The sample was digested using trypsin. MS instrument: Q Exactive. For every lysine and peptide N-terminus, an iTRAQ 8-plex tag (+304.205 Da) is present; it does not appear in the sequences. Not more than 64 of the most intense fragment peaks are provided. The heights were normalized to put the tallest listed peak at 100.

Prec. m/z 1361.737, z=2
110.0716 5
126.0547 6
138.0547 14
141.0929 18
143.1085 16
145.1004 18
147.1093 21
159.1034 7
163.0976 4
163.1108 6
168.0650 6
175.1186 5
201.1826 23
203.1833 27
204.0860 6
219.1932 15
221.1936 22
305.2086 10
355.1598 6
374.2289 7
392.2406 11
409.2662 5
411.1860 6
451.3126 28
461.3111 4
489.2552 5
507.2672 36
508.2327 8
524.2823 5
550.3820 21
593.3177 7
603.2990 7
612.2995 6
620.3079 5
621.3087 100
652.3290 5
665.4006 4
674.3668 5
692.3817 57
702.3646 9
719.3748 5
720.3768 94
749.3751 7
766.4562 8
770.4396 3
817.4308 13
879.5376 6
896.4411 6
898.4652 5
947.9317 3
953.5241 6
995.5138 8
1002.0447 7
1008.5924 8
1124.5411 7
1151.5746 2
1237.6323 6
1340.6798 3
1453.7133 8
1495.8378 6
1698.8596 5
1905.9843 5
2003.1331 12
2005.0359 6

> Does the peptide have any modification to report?
No, there is none to report.

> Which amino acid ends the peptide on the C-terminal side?
Lysine (K).

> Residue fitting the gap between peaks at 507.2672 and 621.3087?
Peak-to-peak difference 114.0415; matches asparagine (N), residue mass 114.0429.

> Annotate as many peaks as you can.
m/z 451.3126: y1
m/z 550.3820: y2
m/z 665.4006: y3
m/z 766.4562: y4
m/z 879.5376: y5
m/z 1008.5924: y6
m/z 1495.8378: y10
m/z 953.5241: y14 2+
m/z 1002.0447: y15 2+
m/z 392.2406: b1
m/z 507.2672: b2
m/z 621.3087: b3
m/z 720.3768: b4
m/z 817.4308: b5
m/z 1340.6798: b10
m/z 489.2552: b2-H2O
m/z 603.2990: b3-H2O
m/z 702.3646: b4-H2O
m/z 593.3177: a3
m/z 692.3817: a4
m/z 411.1860: int(PPTD)
m/z 508.2327: int(PPPTD)
m/z 652.3290: int(PPTDLQ)
m/z 305.2086: tag ion

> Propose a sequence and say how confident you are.
SDNVPPPTDLQFVELTDVK (0.99)

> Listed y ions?
y1, y2, y3, y4, y5, y6, y10, y14 and y15.

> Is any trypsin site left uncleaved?
None present.